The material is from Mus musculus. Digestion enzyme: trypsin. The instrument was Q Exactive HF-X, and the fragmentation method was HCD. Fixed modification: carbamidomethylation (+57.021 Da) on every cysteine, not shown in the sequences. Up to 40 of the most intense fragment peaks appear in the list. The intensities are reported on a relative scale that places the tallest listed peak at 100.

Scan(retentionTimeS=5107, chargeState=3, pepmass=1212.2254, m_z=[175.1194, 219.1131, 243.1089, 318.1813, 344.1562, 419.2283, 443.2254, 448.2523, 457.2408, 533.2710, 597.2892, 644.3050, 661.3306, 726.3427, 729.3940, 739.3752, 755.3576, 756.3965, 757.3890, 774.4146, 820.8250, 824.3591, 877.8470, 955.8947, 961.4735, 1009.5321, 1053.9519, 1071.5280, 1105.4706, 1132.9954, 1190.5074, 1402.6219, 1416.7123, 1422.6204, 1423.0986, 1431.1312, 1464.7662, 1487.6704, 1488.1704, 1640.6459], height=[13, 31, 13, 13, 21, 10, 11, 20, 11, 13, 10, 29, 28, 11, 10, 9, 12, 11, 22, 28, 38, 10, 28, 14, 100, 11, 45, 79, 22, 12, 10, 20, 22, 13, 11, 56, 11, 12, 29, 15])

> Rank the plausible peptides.
1. FAVTNQIGPVEVDSAPVGVNPCYDGSHTCDTTAR - 99%

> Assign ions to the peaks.
175.1194	y1
219.1131	b2
243.1089	internal NQ
318.1813	b3
344.1562	internal TNQ
419.2283	b4
443.2254	internal VTNQ
448.2523	y4
457.2408	internal TNQI
533.2710	b5
644.3050	b6-NH3
661.3306	b6
757.3890	b7-NH3
774.4146	b7
820.8250	y14^2+
824.3591	y7
877.8470	y15^2+
955.8947	y17^2+
1053.9519	y19^2+
1105.4706	y10
1132.9954	y21^2+
1190.5074	y22^2+
1402.6219	y26^2+
1422.6204	y27-NH3^2+
1431.1312	y27^2+
1487.6704	y28^2+
1488.1704	y28^2+ isotope
1640.6459	y14
Likely also present: GLIPGSLQNEPTASVPPQSDVYR [z=2] - y8 961.4735, b10 1009.5321, y13 1416.7123, b15 1464.7662